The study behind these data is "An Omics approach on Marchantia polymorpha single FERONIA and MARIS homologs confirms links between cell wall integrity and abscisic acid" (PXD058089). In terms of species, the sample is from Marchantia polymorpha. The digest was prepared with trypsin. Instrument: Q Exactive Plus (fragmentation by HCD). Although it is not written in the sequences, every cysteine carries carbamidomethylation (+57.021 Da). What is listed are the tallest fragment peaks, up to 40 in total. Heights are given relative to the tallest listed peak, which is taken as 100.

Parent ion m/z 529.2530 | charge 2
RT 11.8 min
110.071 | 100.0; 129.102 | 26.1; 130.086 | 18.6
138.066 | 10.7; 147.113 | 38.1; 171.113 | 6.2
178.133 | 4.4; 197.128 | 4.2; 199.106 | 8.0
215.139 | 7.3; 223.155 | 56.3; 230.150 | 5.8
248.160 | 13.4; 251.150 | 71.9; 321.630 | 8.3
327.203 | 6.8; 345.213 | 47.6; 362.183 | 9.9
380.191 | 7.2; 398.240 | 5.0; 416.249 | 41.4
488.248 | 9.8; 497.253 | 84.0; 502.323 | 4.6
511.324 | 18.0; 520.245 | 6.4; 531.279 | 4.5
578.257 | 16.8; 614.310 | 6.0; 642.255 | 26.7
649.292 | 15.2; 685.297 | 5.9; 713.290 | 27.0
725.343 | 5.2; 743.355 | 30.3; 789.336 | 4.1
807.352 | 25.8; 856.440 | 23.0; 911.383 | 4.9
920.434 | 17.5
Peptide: HLEM[+15.9949]DAPTK - high
Modifications: oxidation on M4
Elemental formula: C44H72N12O16S
Theoretical neutral mass: 1056.4910 Da
Explained intensity: 92%
Bonds covered: 8 of 8
Precursor neutral mass: 1056.491 Da
Assignments: imm(H) at 110.071, y1-H2O+ at 129.102, y1-NH3+ at 130.086, y1+ at 147.113, int PT-CO at 171.113, int PT at 199.106, a2+ at 223.155, y2-H2O+ at 230.150, y2+ at 248.160, b2+ at 251.150, b5++ at 321.630, y3-H2O+ at 327.203, y3+ at 345.213, b3-H2O+ at 362.183, b3+ at 380.191, y4-H2O+ at 398.240, y4+ at 416.249, prec-CH4SO++ at 497.253, prec-H2O++ at 520.245, y5+ at 531.279, b5-CH4SO+ at 578.257, y6-CH4SO+ at 614.310, b5+ at 642.255, b6-CH4SO+ at 649.292, a6+ at 685.297, b6+ at 713.290, y7-CH4SO+ at 743.355, y7-H2O+ at 789.336, y7+ at 807.352, y8-CH4SO+ at 856.440, b8+ at 911.383, y8+ at 920.434